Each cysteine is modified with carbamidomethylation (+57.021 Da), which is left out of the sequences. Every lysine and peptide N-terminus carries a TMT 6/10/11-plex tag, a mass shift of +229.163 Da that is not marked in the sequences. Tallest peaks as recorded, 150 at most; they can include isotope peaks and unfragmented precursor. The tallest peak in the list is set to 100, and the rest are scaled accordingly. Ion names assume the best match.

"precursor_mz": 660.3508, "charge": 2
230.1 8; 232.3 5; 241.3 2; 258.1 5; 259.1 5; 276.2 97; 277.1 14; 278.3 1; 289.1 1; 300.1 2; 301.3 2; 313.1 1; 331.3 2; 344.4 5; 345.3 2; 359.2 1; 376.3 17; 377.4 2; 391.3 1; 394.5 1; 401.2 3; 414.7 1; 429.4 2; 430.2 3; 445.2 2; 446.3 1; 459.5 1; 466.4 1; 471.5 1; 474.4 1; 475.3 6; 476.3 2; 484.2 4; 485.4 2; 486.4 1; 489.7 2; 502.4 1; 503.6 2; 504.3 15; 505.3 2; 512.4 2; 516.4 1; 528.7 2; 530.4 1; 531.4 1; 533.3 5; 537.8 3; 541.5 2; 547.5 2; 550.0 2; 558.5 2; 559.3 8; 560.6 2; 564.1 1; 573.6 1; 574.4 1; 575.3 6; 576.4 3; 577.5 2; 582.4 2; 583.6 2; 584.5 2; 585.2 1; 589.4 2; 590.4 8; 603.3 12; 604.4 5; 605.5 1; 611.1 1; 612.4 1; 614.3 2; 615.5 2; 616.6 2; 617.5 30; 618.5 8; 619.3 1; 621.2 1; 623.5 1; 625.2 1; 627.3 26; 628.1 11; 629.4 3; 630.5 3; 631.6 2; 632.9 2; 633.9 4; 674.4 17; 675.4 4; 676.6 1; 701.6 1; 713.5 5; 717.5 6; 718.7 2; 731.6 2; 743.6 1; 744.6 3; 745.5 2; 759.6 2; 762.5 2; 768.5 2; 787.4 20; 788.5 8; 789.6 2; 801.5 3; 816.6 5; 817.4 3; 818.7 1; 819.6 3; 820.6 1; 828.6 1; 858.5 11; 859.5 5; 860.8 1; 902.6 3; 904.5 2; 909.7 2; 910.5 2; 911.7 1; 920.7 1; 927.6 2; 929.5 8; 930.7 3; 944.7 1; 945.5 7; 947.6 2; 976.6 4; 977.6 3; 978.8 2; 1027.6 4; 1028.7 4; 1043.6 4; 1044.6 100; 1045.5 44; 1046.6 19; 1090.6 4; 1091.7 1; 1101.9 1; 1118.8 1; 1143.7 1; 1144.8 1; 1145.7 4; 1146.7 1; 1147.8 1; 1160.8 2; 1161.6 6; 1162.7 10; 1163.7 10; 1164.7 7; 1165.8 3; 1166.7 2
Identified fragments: 276.2 -> y2 +TR, 533.3 -> y5 +AAD, 717.5 -> y7 +AI, 816.6 -> y8 +V, 504.3 -> b2 +NC, 603.3 -> b3 +V, 674.4 -> b4 +A, 787.4 -> b5 +I, 858.5 -> b6 +A, 929.5 -> b7 +A, 1044.6 -> b8 +D, 1145.7 -> b9 +T, 445.2 -> y4-NH3, 629.4 -> y6-NH3, 1027.6 -> b8-NH3, 575.3 -> a3, 505.3 -> b2 13C, 604.4 -> b3 13C, 675.4 -> b4 13C, 718.7 -> y7 13C, 788.5 -> b5 13C, 817.4 -> y8 13C, 859.5 -> b6 13C, 930.7 -> b7 13C, 1045.5 -> b8 13C, 1146.7 -> b9 13C
Assignment: NCVAIAADTR (prob. 0.99)
Modified residues: only the fixed ones; Molecular formula: C51[13C]4H95N16[15N]O18S; Precursor mass error: +0.3 ppm; Intensity explained: 49%; Backbone bonds with an ion: 8 of 9; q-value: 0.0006; Source protein: Proteasome subunit beta (PCAL00307_LOCUS11046, A0A6U1HBX0); Residues: 18-27; Protein's organism: Pelagomonas calceolata; Precursor neutral mass: 1318.687 Da

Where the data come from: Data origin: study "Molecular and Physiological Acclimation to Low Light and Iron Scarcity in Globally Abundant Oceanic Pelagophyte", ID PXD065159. Sample source (organism): Pelagomonas calceolata. Protease used: trypsin. Peptides were fragmented with CID and the spectra were recorded on LTQ Orbitrap Velos. Fragment tolerance: 0.5 m/z.